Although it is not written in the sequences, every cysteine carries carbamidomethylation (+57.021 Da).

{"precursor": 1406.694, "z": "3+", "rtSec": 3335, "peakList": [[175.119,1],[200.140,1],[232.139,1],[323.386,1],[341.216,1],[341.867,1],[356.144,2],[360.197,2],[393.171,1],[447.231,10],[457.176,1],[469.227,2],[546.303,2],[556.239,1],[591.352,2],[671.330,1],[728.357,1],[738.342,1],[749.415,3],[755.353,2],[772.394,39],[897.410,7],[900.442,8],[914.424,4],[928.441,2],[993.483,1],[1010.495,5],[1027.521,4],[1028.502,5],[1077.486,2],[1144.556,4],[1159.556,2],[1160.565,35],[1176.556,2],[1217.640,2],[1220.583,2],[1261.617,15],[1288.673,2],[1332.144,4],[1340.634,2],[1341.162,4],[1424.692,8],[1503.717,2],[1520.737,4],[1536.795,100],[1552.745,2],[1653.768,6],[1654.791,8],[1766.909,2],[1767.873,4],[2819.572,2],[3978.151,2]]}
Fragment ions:
- 175.119: y1
- 232.139: y2
- 360.197: y3
- 447.231: y4
- 546.303: y5
- 772.394: y7
- 900.442: y8
- 1160.565: y10
- 1261.617: y11
- 1424.692: y12
- 1552.745: y13
- 1653.768: y14
- 1340.634: y23++
- 1332.144: y23-NH3++
- 1520.737: b12-H2O
- 341.216: internal NLL
Ranking:
  [+43.0058]-YYNCSVPQTILRNLLENSGWITQYTPYQPEVSQGR 0.90
Elemental formula: C187H281N51O59S
Bonds covered: 13 of 34
Organism: Homo sapiens
Precursor neutral mass: 4217.060 Da
Order not fixed by the main ion series: Y1-R12, N13-I21, P26-Y27, P29-E30

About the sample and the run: This one is from Homo sapiens. These are HCD spectra.